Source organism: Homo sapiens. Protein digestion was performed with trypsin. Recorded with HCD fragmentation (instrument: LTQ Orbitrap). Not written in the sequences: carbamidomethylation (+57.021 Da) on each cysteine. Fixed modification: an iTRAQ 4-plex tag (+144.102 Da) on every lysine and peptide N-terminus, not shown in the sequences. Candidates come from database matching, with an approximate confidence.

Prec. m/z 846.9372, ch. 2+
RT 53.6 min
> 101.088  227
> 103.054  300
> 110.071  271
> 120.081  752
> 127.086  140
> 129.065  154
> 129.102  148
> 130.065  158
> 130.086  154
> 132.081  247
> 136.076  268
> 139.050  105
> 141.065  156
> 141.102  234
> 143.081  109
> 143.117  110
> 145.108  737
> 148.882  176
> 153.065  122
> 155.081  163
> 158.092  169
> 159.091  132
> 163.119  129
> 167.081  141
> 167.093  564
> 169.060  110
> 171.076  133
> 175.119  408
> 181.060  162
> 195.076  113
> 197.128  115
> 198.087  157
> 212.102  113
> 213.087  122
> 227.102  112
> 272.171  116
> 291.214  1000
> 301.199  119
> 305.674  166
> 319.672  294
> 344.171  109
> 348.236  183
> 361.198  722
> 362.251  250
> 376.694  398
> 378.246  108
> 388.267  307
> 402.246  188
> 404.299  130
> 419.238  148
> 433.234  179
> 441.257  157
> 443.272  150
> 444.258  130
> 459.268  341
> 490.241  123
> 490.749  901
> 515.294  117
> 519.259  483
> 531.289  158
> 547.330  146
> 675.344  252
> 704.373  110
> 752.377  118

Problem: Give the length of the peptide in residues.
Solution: Residues: 13.

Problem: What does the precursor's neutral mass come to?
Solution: First m/z − 1.00728, then × 2: 1691.860 Da.

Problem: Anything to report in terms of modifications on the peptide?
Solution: No modifications to list.

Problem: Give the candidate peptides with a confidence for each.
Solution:
- VSQTDNSITLEWR [99%]

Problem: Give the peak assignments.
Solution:
ion	m/z
tag ion	145.108
y1-NH3	158.092
immonium W	159.091
y1	175.119
y2-NH3	344.171
y2	361.198
b3-H2O	441.257
b3	459.268
y3	490.241
b5	675.344
y5	704.373

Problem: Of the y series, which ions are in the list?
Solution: y1, y2, y3 and y5.